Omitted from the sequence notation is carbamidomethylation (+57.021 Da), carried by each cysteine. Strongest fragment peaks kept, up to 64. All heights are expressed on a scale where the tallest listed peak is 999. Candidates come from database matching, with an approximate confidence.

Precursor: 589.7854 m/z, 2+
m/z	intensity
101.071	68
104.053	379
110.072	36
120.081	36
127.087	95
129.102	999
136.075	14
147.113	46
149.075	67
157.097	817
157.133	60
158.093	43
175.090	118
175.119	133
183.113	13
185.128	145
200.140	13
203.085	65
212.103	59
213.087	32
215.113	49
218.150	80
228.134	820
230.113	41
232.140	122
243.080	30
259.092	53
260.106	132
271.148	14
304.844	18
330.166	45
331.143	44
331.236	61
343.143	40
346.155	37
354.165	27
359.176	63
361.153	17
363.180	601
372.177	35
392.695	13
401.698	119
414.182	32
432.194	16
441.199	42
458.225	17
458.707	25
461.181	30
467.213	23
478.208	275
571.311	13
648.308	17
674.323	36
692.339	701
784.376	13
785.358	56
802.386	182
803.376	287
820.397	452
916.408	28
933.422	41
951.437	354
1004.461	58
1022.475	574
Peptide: [Carbamyl]-IAMQTLDMGR
Posterior probability: 0.99
Modifications: carbamylation on the N-terminus
Formula: C47H83N15O16S2
Calculated mass: 1177.5584 Da
Mass error: -1.8 ppm
Matched intensity: 88%
Bond coverage: 8 of 9
Protein: Short-chain specific acyl-CoA dehydrogenase, mitochondrial (ACADS, P16219)
Protein positions: 263-272
Order taken from the database: T5-L6
Annotation:
129.102,a(1)
228.134,b(2)
157.097,b(1)
692.339,y(6)
363.180,y(3)
1022.475,y(9)
820.397,y(7)
104.053,M immonium
951.437,y(8)
803.376,y(7)-NH3
478.208,y(4)
802.386,y(7)-H2O
175.119,y(1)
260.106,int. MQ
232.140,y(2)
401.698,y(7)-H2O++
175.090,int. AM-CO
101.071,Q immonium
203.085,int. AM
359.176,b(3)
212.103,int. QT-H2O
1004.461,b(9)
215.113,y(2)-NH3
330.166,int. TLD
331.143,int. AMQ
158.093,y(1)-NH3
230.113,int. QT
933.422,y(8)-H2O
343.143,int. MQT-H2O
346.155,y(3)-NH3
674.323,y(6)-H2O
461.181,y(4)-NH3
467.213,y(8)-H2O++
361.153,int. MQT
458.225,int. QTLD
432.194,int. AMQT
200.140,a(2)

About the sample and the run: This one is from Homo sapiens. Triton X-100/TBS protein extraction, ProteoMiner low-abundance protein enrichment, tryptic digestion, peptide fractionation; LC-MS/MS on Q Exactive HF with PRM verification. Experimental condition: material: liver tissue; method: LC-MS/MS, Q Exactive HF. Protease used: trypsin. Ion dissociation was performed by HCD.